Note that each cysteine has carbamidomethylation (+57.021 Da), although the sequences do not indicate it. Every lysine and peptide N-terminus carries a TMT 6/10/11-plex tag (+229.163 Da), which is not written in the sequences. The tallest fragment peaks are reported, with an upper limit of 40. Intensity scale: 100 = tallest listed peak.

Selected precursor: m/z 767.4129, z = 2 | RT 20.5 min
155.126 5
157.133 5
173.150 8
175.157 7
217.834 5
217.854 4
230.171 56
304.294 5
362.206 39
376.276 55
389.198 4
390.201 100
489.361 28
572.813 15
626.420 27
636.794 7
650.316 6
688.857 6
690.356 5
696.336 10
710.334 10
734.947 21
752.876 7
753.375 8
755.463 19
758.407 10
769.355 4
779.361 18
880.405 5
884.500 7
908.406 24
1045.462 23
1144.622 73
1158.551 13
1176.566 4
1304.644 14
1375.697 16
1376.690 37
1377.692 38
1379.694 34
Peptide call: CPYEEHIK - high, 99%
Mods: only the fixed ones | Elemental formula: C63[13C]8H110N14[15N]2O19S | Theoretical neutral mass: 1532.8063 Da | Error: +3.2 ppm | Bonds covered: 6 of 7 | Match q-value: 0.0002 | Protein: Albumin (Alb, P02770) | Protein positions: 58-65 | Observed mass: 1532.811 Da | Order taken from the database: P2-Y3
Ions assigned:
m/z 376.276: y1
m/z 489.361: y2
m/z 626.420: y3
m/z 755.463: y4
m/z 884.500: y5
m/z 1144.622: y7
m/z 572.813: y7²⁺
m/z 390.201: b1
m/z 650.316: b3
m/z 779.361: b4
m/z 908.406: b5
m/z 1045.462: b6
m/z 1158.551: b7
m/z 362.206: a1
m/z 880.405: a5
m/z 758.407: parent-H2O²⁺
m/z 769.355: internal-PYEEHI
m/z 230.171: whole tag

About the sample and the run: In terms of species, the sample is from Rattus norvegicus. The study asks how gonadotropin-releasing hormone (GnRH) stimulation changes protein abundance and protein phosphorylation in the rat adenohypophysis, in relation to FSH synthesis and secretion. Male rats received a GnRH analog (gonadorelin) or served as negative controls, three pooled replicates per group. Samples were TMT-labelled, combined, fractionated by high-pH HPLC and analysed for the proteome and an IMAC-enriched phosphoproteome. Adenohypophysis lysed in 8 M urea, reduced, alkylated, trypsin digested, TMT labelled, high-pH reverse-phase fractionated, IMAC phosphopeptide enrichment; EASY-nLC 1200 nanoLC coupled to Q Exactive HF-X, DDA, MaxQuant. Conditions of this sample: material: adenohypophysis; multiplexed conditions: negative control and GnRH (gonadorelin) treated. Proteins were digested with trypsin. Which fragmentation method? HCD.